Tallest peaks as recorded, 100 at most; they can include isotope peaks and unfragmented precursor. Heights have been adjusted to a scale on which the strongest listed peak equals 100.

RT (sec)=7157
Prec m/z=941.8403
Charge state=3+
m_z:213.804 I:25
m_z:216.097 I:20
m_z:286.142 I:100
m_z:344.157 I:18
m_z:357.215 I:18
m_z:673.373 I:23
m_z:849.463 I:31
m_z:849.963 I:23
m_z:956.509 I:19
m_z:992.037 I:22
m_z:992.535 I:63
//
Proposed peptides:
  VADVSQQIATLPPLVFAGEVDNLRDR, 60%
Neutral mass: 2822.499 Da
Marked peaks: {"673.373": "y5", "849.463": "y15++", "956.509": "y17++ +TL", "992.037": "y18++ +A", "286.142": "b3 +VAD", "216.097": "int. SQ", "344.157": "int. SQQ", "849.963": "y15++ iso1"}

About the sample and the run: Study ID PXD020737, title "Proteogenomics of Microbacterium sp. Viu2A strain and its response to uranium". The biological material was derived from Microbacterium sp. Conditions of this sample: strain: Viu2A. The digesting enzyme was trypsin. Instrument of acquisition: Q Exactive HF.